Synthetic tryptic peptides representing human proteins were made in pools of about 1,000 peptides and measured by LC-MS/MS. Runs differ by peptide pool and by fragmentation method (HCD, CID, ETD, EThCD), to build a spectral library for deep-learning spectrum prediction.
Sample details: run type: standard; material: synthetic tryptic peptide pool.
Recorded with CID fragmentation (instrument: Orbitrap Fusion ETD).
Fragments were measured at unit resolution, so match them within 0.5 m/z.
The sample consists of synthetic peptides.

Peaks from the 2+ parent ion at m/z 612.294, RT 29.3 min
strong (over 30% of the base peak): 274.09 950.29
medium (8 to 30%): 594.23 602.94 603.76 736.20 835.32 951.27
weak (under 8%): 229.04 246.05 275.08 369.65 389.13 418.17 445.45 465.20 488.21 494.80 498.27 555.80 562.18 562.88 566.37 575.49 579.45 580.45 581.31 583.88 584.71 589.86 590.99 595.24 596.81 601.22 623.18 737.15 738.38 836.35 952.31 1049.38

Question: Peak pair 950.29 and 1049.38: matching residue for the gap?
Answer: The two peaks differ by 99.09; this matches valine (V), residue mass 99.07.

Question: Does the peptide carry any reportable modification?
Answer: Yes, as follows: acetylation on the N-terminus and carbamidomethylation on C3.

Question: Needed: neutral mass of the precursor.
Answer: 1222.573 Da, from (m/z − 1.00728) × 2.

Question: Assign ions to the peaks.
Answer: 274.09 y2; 488.21 y4; 601.22 y5; 738.38 y6; 369.65 y6²⁺; 498.27 y8²⁺; 562.88 y9²⁺; 229.04 b2; 623.18 b5; 736.20 b6; 950.29 b8; 1049.38 b9; 835.32 b7 or y7; 602.94 prec-H2O²⁺; 737.15 b6+i; 951.27 b8+i

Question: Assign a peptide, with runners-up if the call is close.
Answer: {"[Acetyl]-GEC[Carbamidomethyl]PHLVDVR": "99%"}

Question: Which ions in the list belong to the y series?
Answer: y2, y4, y5, y6, y8 and y9.

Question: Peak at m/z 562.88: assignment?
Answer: m/z 562.88 represents y9²⁺, namely the last 9 residues (ECPHLVDVR), charge 2+.

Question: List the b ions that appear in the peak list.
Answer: b2, b5, b6, b8 and b9.